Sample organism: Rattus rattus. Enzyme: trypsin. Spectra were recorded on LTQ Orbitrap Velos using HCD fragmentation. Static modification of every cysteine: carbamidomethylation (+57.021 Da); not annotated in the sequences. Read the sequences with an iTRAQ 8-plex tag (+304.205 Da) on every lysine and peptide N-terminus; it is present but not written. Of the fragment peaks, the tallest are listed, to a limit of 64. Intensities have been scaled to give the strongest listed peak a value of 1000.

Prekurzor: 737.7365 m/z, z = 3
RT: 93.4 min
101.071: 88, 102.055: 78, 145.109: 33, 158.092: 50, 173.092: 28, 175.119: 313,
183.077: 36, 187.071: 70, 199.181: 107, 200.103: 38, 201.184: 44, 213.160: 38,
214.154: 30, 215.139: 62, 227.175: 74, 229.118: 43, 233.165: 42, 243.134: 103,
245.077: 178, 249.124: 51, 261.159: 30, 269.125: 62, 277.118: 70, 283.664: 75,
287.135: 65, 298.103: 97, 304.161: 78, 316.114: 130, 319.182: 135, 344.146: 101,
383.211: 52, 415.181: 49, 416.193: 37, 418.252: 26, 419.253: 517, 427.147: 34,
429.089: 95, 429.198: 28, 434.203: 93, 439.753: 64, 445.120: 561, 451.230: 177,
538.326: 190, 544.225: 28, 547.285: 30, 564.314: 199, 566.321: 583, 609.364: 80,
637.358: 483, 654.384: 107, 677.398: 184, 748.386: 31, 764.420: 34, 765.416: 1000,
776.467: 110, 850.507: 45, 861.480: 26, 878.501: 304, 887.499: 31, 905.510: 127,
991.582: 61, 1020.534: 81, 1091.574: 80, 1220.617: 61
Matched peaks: b4 765.416; b2 566.321; b1 419.253; b3 637.358; y1 175.119; b5 878.501; y4 564.314; a2 538.326; y5 677.398; internal DE 245.077; y3 451.230; internal EAD 316.114; y7 905.510; y6 776.467; internal II-CO 199.181; internal IE 243.134; internal DEV 344.146; internal EAD-H2O 298.103; y3-NH3 434.203; Imm-Q 101.071; y8 1020.534; y9 1091.574; a3 609.364; Imm-E 102.055; y2 304.161; internal II 227.175; internal AD 187.071; internal FE 277.118; y2-NH3 287.135; internal IE-CO 215.139; y10 1220.617; b6 991.582; internal FE-CO 249.124; y1-NH3 158.092; internal ADEV 415.181; a5 850.507; internal EV 229.118; internal LF-CO 233.165; internal VL 213.160; internal AQ 200.103; b4-NH3 748.386; y7-H2O 887.499; internal LF 261.159; y4-NH3 547.285; internal IEAD 429.198; b5-NH3 861.480
Putative peptide: NFAQIIEADEVLLFER
Confidence: 0.99
Modified residues: only the fixed ones
Chemical formula: C94[13C]7H159N24[15N]O30
Calculated mass: 2210.1890 Da
Precursor mass error: -0.6 ppm
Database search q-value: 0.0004
Precursor neutral mass: 2210.188 Da
Residues whose order the peaks leave open: none